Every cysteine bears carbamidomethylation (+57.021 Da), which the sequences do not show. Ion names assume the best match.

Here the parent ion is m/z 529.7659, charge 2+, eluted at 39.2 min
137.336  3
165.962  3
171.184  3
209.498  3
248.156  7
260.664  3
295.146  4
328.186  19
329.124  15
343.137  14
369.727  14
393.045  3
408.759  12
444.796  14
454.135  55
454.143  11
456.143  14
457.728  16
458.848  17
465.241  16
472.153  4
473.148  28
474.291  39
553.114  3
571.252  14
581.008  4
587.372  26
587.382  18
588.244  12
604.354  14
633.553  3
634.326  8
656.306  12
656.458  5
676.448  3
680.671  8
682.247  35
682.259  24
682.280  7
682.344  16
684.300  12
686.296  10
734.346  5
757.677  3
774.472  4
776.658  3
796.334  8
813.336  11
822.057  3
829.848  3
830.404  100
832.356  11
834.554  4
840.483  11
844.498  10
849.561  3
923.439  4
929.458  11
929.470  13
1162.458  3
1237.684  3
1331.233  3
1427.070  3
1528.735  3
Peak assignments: int. DLV = 328.186 | b3-H2O = 454.135 | y7++ = 465.241 | b3 = 472.153 | y4 = 474.291 | y5 = 587.372 | b5-H2O = 682.247 | b6 = 813.336 | y6 = 830.404 | y7 = 929.470
Interpretation: EVY(ph)LDLVK (good)
PTMs: phosphorylation on Y3
Calculated monoisotopic mass: 1057.5097 Da
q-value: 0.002
Source protein: TOM1-like protein 1 (TOM1L1, O75674)
Protein positions: 141-148
Taxon: Homo sapiens
Neutral mass: 1057.517 Da
Order not shown by the fragments: D5-L6, V7-K8

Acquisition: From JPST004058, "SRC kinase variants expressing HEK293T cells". Organism: Homo sapiens. The sample: strain: HEK293T; material: cell lysate; extract: TiO2 phosphopeptide enrichment. The proteins had been digested by trypsin.